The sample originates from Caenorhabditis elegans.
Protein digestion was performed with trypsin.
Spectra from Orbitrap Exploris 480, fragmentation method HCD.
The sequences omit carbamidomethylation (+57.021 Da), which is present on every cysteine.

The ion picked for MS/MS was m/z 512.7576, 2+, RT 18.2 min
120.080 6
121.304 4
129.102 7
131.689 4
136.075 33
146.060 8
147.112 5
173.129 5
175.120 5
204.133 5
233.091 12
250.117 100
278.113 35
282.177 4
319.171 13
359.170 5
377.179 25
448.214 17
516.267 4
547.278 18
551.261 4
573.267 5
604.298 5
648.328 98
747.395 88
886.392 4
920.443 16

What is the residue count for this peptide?
A total of 9 residues.

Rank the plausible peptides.
NYVTVESGR, probability 0.99

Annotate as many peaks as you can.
{"250.117": "a2", "648.328": "y6", "747.395": "y7", "278.113": "b2", "136.075": "immonium Y", "377.179": "b3", "547.278": "y5", "448.214": "y4", "319.171": "y3", "359.170": "b3-18", "175.120": "y1"}

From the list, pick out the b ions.
b2 and b3.

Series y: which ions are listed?
y1, y3, y4, y5, y6 and y7.